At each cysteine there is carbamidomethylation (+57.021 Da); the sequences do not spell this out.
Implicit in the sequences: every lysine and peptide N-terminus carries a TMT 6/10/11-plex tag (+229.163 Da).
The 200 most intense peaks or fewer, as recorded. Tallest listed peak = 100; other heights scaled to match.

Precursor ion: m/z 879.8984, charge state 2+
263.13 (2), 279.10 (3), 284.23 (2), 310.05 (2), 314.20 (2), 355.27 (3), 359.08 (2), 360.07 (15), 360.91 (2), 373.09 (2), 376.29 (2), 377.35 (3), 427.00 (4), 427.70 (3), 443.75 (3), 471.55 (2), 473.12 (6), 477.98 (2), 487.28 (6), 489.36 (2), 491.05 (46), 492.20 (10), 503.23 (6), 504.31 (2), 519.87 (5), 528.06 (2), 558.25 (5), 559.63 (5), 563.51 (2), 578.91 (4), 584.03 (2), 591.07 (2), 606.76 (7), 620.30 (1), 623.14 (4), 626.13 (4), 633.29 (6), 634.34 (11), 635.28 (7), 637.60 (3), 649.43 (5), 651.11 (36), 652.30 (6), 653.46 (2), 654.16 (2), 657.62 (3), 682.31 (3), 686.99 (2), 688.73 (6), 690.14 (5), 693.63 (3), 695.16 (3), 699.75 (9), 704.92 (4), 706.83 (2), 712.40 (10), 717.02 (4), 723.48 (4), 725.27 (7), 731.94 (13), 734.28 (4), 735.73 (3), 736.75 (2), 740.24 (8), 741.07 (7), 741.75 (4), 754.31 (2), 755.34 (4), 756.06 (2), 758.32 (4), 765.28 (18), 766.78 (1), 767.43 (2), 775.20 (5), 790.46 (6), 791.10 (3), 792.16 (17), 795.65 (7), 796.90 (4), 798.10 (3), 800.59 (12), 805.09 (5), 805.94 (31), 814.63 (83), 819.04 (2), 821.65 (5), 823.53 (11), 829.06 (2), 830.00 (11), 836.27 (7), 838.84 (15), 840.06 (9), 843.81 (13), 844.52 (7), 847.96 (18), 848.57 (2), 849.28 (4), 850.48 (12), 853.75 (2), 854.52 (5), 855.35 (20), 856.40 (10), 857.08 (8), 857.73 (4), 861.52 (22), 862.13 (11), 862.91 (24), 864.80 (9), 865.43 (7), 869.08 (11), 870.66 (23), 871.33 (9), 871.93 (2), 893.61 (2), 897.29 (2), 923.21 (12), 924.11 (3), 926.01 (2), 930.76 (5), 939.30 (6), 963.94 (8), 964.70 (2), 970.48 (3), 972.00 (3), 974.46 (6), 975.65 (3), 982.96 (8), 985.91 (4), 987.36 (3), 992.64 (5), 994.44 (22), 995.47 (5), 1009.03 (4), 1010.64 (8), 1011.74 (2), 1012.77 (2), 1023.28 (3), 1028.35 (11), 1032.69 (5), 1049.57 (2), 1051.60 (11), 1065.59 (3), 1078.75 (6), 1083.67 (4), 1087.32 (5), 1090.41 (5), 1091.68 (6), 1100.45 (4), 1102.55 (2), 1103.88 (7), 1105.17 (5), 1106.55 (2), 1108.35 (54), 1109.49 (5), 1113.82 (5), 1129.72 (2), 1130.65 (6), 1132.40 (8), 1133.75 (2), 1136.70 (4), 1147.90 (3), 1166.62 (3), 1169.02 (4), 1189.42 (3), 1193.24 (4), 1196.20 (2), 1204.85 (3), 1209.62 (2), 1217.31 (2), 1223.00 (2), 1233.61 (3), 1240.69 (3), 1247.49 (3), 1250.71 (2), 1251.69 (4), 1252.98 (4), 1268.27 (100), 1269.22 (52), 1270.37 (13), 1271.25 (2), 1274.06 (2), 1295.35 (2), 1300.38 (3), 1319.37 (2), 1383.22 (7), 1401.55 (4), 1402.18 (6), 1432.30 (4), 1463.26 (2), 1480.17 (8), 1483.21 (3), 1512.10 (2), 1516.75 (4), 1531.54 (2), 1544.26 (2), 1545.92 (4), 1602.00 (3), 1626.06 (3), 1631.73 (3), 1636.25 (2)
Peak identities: 279.10 y2 | 491.05 y4 | 492.20 y4 iso1 | 651.11 y5 | 765.28 y6 | 836.27 y7 | 870.66 prec-H2O++ | 923.21 b6 | 924.11 b6 iso1 | 994.44 b7 | 995.47 b7 iso1 | 1090.41 b8-H2O | 1108.35 b8 | 1109.49 b8 iso1 | 1268.27 b9 | 1269.22 b9 iso1
Likeliest peptide: M(+15.99)TTTDQANCPDFL
Conf.: very high, 99%
Precursor error: +1.1 ppm
Bonds covered: 5 of 12
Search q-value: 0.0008
Protein match: Apolipoprotein D (Apod, P51910)
Residues: 177-189
Organism: Mus musculus
Observed mass: 1757.782 Da
Order not shown by the fragments: M1-Q6, P10-D11, F12-L13

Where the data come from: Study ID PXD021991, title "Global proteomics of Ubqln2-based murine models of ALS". Species in the dataset: Homo sapiens and Mus musculus. Urea lysis, reduction/alkylation, methanol-chloroform precipitation, LysC/trypsin digestion, TMT10-plex labelling, basic-pH reversed-phase fractionation (12 fractions), nanoLC C18 with SPS-MS3 on an Orbitrap Fusion. Sample conditions: material: hippocampus; tmt channels: Ubqln2 knockout and wild type littermates mixed; method: TMT10-plex SPS-MS3, Orbitrap Fusion; fraction: 10. Enzyme: trypsin. For these spectra the fragmentation method was CID. Fragment masses are of low resolution, good to about 0.5 m/z.